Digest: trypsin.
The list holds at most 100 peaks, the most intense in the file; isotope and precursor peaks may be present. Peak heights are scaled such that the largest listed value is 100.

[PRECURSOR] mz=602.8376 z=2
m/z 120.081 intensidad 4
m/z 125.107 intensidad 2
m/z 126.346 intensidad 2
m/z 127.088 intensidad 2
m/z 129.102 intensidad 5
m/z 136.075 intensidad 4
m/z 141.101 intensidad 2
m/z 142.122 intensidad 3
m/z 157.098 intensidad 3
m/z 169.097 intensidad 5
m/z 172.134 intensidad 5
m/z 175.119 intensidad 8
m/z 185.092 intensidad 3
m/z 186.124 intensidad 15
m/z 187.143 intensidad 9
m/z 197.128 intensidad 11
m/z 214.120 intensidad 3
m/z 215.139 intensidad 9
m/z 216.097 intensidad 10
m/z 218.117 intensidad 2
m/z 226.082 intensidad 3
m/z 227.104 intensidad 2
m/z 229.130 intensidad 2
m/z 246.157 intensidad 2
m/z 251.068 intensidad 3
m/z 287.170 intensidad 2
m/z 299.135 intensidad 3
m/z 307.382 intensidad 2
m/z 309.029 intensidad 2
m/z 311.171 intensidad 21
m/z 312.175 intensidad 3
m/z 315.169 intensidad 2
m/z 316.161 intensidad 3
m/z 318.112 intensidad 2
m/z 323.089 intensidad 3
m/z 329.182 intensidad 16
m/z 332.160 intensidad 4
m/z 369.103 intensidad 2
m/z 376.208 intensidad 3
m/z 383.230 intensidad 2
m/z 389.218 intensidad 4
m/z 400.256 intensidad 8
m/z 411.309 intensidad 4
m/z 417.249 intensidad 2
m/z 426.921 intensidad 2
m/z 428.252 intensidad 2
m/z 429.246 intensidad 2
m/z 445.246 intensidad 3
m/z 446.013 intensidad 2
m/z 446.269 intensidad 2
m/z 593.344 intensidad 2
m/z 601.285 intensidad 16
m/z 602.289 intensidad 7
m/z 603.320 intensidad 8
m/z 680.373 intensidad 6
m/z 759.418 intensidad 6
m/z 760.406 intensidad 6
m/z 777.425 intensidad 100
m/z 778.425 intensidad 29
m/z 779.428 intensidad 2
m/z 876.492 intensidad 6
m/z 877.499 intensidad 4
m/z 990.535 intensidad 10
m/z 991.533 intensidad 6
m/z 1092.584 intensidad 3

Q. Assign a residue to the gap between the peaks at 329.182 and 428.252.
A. The spacing comes out at 99.070. That corresponds to valine (V), residue mass 99.068.

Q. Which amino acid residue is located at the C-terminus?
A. Arginine, symbol R.

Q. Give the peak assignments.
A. imm(F) (120.081), internal PS-CO (157.098), y1+ (175.119), internal PS (185.092), internal NV-CO (186.124), a2+ (187.143), b2-H2O+ (197.128), internal NV (214.120), b2+ (215.139), internal TN (216.097), y2-NH3+ (229.130), y2+ (246.157), b3-H2O+ (311.171), b3-H2O+ 13C (312.175), internal TNV (315.169), y3-NH3+ (316.161), b3+ (329.182), internal PSF (332.160), y7++ (389.218), a4+ (400.256), b4+ (428.252), y4-NH3+ (429.246), internal PSFL (445.246), y4+ (446.269), y5+ (593.344), y6+ (680.373), y7-NH3+ (760.406), y7+ (777.425), y7+ 13C (778.425), y7+ 13C2 (779.428), y8+ (876.492), y8+ 13C (877.499), y9+ (990.535), y9+ 13C (991.533)

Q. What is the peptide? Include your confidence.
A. LTNVPSFLSAR
Reliability: 99%

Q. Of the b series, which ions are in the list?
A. b2, b3 and b4.

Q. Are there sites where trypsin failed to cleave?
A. It has none.

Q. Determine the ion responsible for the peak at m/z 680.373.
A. At m/z 680.373 the ion is y6+, which denotes the last 6 residues (SFLSAR), charge 1+.